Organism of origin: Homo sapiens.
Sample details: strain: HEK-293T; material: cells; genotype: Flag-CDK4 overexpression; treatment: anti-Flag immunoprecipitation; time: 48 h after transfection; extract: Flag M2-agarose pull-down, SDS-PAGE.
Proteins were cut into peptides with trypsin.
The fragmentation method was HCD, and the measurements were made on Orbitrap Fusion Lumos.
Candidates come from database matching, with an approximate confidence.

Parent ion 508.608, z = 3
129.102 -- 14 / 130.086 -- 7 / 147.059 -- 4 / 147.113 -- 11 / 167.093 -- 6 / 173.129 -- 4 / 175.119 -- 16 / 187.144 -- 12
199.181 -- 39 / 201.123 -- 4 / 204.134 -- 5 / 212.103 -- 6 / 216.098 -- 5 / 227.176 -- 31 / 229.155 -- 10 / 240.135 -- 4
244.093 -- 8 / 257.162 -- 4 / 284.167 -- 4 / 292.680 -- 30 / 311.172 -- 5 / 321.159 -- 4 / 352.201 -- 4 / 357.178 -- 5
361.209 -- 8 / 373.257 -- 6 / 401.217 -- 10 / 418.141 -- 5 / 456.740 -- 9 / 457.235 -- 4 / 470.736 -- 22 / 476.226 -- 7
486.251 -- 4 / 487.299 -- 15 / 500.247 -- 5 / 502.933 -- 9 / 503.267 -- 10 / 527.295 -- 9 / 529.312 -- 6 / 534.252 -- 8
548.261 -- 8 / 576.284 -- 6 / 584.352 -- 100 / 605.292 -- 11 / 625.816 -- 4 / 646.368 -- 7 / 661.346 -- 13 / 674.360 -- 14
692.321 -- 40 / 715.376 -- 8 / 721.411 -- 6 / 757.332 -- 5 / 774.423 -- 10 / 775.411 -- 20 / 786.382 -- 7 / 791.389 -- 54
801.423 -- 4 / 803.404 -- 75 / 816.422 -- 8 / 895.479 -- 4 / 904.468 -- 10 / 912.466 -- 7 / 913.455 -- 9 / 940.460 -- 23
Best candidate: RLE(+57.02)AFEHPNVVR - 55%; else (+57.02)-RLEAFEHPNVVR - 15%
Localization is not certain.
Measured neutral mass: 1522.802 Da
Fragment ions for the leading candidate:
584.352 → y5+
803.404 → b6+
292.680 → y5++
940.460 → b7+
470.736 → b7++
775.411 → a6+
175.119 → y1+
487.299 → y4+
674.360 → b5+
503.267 → precursor-NH3+++ M+1
502.933 → precursor-NH3+++
527.295 → b4+
361.209 → y6++
646.368 → a5+
912.466 → a7+
786.382 → b6-NH3+
373.257 → y3+
721.411 → y6+
212.103 → internal PN
576.284 → b9++
311.172 → internal PNV
257.162 → y2-NH3+
625.816 → b10++
284.167 → y5-NH3++